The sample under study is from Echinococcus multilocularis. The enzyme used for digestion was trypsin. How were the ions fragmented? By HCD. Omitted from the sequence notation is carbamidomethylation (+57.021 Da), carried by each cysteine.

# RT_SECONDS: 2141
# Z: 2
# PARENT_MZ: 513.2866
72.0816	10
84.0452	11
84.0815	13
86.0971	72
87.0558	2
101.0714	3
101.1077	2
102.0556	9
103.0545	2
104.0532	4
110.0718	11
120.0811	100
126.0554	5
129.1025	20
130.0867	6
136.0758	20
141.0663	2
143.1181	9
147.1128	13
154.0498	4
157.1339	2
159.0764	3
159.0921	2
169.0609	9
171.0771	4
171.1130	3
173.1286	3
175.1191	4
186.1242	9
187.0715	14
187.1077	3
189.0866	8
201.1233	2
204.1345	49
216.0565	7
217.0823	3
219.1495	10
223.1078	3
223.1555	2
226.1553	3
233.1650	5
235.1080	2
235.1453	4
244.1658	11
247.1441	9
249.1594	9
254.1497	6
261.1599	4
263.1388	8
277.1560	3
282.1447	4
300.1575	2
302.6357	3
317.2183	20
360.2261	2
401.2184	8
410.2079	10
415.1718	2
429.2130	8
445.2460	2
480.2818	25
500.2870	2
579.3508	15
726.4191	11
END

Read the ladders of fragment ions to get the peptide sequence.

Converting the precursor at m/z 513.2866 (2+) to neutral mass gives 1024.559 Da.

Beginning at water plus a proton (19.018), read the y ions from the C-terminus:
y1 147.1128: +128.0950 = K
y2 204.1345: +57.0217 = G
y3 317.2183: +113.0838 = L/I
y4 480.2818: +163.0635 = Y
y5 579.3508: +99.0690 = V
y6 726.4191: +147.0683 = F
Gap between the last y ion and the whole peptide (MH+): 299.15 = a gap, perhaps L/I + W

Start at 1.007 (a proton) and follow the b series from the N-terminus:
b? 187.0715: +186.0642 = a gap, perhaps W, or A + D, or E + G
b? 300.1575: +113.0860 = L/I

Result: [gap 186.0642]LFVYLGK, incomplete where a mass is shown. L stands for leucine or isoleucine, which have the same mass.

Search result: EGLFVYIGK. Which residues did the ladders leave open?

186.0642 = EG (calculated 186.064)
Its calculated mass is 1024.559 Da, and the precursor gives 1024.559.

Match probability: 0.99
Fragment annotation:
y1+ 147.1128
y2+ 204.1345
y3+ 317.2183
y4+ 480.2818
y5+ 579.3508
y6+ 726.4191
b2+ 187.0715
b3+ 300.1575
y1-H2O+ 129.1025
y1-NH3+ 130.0867
y2-H2O+ 186.1242
y2-NH3+ 187.1077
b2-H2O+ 169.0609
b3-H2O+ 282.1447
b4-H2O+ 429.2130
a1+ 102.0556
a2+ 159.0764
GL-CO internal 143.1181
GL internal 171.1130
FV-CO internal 219.1495
LF-CO internal 233.1650
VY-CO internal 235.1453
FV internal 247.1441
YI-CO internal 249.1594
LF internal 261.1599
VY internal 263.1388
YI internal 277.1560
LFV internal 360.2261
FVY internal 410.2079
Imm-V 72.0816
Imm-E-H2O 84.0452
Imm-K-NH3 84.0815
Imm-L/I 86.0971
Imm-K 101.1077
Imm-F 120.0811
Imm-Y 136.0758